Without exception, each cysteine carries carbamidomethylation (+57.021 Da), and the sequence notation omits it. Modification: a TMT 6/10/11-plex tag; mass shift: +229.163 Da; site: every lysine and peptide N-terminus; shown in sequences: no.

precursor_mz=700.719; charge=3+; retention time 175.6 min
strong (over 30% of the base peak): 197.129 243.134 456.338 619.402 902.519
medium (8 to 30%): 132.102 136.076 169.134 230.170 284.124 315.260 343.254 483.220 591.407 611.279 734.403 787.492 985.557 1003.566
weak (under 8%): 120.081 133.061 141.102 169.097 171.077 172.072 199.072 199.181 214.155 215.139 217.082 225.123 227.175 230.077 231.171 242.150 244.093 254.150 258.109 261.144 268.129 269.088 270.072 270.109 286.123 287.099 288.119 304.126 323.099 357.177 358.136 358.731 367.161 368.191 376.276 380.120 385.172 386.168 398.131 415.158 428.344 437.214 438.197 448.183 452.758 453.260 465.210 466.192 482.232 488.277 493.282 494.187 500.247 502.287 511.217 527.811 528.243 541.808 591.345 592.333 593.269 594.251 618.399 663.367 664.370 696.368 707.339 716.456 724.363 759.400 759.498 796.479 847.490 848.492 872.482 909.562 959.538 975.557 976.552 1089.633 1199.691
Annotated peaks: 132.102 = y(1) +I, 261.144 = y(2) +E, 343.254 = b(1) +L, 456.338 = b(2) +L, 619.402 = b(3) +Y, 716.456 = b(4) +P, 787.492 = b(5) +A, 902.519 = b(6) +D, 1003.566 = b(7) +T, 1199.691 = b(9) +PV, 243.134 = y(2)-H2O, 985.557 = b(7)-H2O, 315.260 = a(1), 428.344 = a(2), 591.407 = a(3), 759.498 = a(5), 141.102 = PA-CO internal, 169.097 = PA internal, 169.134 = PV-CO internal, 172.072 = GN internal, 197.129 = PV internal, 199.072 = DT-H2O internal, 199.181 = LL-CO internal, 214.155 = QL-CO internal, 217.082 = DT internal, 227.175 = LL internal, 230.077 = ND internal, 242.150 = QL internal, 244.093 = DQ internal, 254.150 = PVG internal, 270.109 = ADT-H2O internal, 284.124 = PAD internal, 287.099 = GND internal, 288.119 = ADT internal, 357.177 = DQL internal, 358.136 = NDQ internal, 368.191 = PVGN internal, 385.172 = PADT internal, 386.168 = VGND internal, 415.158 = GNDQ internal, 483.220 = PVGND internal, 611.279 = PVGNDQ internal, 136.076 = Imm-Y, 230.170 = whole tag
Peptide candidates:
1. LLYPADTPVGNDQLLEI (99%)
Elemental formula: C93[13C]4H155N20[15N]O30; Matched intensity: 73%; Cleavages seen: 10 of 16; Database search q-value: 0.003; Observed mass: 2099.135 Da; Termini: one end was not made by the enzyme

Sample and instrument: This one is from Homo sapiens. Experimental condition: material: lung tissue; clinical group: never-smoker lung adenocarcinoma without EGFR or ALK alteration; extract: tryptic peptides, high-pH reversed-phase fraction, global proteome; fraction: 10. Proteins were cut into peptides with trypsin. Acquisition details: instrument Q Exactive, fragmentation HCD.